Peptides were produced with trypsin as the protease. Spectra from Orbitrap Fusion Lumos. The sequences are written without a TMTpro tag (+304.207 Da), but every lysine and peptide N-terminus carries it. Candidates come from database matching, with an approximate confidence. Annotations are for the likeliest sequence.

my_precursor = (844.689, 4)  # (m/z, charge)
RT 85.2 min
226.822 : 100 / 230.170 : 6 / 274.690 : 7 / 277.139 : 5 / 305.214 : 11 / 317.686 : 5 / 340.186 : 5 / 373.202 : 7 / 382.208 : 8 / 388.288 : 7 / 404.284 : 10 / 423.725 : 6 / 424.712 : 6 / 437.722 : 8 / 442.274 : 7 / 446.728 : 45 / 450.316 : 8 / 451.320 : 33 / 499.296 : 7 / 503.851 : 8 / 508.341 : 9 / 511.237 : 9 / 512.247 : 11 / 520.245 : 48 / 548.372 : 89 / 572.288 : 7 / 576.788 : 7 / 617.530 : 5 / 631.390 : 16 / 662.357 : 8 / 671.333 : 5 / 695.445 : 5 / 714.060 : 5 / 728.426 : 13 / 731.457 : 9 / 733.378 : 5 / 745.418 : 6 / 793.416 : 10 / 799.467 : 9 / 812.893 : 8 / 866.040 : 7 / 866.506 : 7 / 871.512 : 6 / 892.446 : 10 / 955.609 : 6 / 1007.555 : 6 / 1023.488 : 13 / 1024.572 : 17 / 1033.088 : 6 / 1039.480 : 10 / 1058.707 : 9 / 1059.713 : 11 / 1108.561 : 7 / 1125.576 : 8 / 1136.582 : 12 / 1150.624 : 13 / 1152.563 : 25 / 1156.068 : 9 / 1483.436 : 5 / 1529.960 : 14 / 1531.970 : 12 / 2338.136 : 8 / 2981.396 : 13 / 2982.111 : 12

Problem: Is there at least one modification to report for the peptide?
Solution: Yes, it is modified: oxidation on M6.

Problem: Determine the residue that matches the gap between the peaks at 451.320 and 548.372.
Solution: The distance between the peaks is 97.052, which fits the residue mass of proline (P), 97.053.

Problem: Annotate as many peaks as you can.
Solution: 274.69 (y2(2+)), 305.21 (cleaved tag), 373.20 (b4-H2O(2+)), 382.21 (b4(2+)), 437.72 (b5-H2O(2+)), 442.27 (b1), 446.73 (b5(2+)), 451.32 (y1), 499.30 (b2), 511.24 (b6-H2O(2+)), 520.25 (b6(2+)), 548.37 (y2), 572.29 (internal-PPFMV), 576.79 (b7(2+)), 662.36 (b3), 695.45 (y3), 812.89 (b11(2+)), 866.51 (y5), 892.45 (b5), 1007.56 (y7-NH3), 1024.57 (y7), 1039.48 (b6), 1152.56 (b7)

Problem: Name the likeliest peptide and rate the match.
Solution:
#1 HGYTEM(ox)IPPFMVNSNSLLGTGNFPK | high
#2 HGYTEMIPPFM(ox)VNSNSLLGTGNFPK | very low

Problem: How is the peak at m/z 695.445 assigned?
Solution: The m/z 695.445 peak is y3, meaning the last 3 residues (FPK), charge 1+.

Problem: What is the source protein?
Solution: Serine--tRNA ligase (serS, Q6MRK1), residues 196 to 220.

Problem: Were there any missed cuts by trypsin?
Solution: It has none.

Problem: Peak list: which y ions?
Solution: y1, y2, y3, y5 and y7.